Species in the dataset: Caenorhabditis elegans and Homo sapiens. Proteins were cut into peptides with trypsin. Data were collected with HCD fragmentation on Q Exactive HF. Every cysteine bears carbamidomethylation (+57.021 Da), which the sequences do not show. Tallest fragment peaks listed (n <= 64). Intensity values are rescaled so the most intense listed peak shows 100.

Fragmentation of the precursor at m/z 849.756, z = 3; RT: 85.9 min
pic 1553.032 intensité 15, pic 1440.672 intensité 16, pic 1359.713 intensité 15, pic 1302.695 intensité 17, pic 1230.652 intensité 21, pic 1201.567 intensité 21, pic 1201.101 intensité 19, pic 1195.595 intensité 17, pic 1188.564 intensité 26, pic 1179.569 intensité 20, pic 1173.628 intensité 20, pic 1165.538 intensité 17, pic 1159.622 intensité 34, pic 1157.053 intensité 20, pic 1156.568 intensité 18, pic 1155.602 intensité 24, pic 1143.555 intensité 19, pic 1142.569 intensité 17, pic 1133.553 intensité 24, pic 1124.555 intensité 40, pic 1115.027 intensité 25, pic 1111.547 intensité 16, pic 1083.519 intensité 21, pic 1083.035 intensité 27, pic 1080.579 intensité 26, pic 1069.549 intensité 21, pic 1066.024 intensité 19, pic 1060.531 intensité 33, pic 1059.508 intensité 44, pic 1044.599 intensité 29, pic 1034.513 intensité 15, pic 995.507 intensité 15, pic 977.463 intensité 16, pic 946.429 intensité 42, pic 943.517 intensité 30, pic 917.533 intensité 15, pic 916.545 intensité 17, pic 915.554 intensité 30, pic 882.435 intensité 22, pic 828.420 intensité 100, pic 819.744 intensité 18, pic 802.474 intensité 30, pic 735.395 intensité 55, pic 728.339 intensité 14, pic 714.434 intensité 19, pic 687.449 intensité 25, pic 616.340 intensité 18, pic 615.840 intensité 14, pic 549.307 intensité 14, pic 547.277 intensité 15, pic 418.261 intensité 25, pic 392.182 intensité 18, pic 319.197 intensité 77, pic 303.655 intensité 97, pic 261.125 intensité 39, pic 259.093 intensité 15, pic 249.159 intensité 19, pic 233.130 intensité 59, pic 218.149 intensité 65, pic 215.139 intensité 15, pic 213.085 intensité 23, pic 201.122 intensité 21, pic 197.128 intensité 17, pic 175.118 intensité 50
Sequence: M(ox)LAEREEALEEADELDRLVTAK
Probability: 0.99
Chemical formula: C106H179N29O41S | Theoretical neutral mass: 2546.2534 Da | Explained intensity: 51% | Source protein: Nucleolar protein 12 (NOL12, Q9UGY1) | Position in protein: 71-92 | Order not fixed by the main ion series: M1-L2, A3-A8, R17-L18
Interpreted peaks: 218.149 is y_2+; 319.197 is y_3+; 418.261 is y_4+; 687.449 is y_6+; 802.474 is y_7+; 915.554 is y_8+; 1044.599 is y_9+; 1159.622 is y_10+; 1230.652 is y_11+; 615.840 is y_11++; 1359.713 is y_12+; 261.125 is b_2+; 946.429 is b_8+; 1059.508 is b_9+; 1188.564 is b_10+; 1115.027 is b_19++; 1201.101 is b_21++; 201.122 is y_2-NH3+; 828.420 is y_15-NH3++; 197.128 is b_2-CH4SO+; 728.339 is b_6-H2O+; 995.507 is b_9-CH4SO+; 1124.555 is b_10-CH4SO+; 1156.568 is b_20-H2O++; 1157.053 is b_20-NH3++; 233.130 is a_2+; 259.093 is internal EE; 616.340 is y_11++ M+1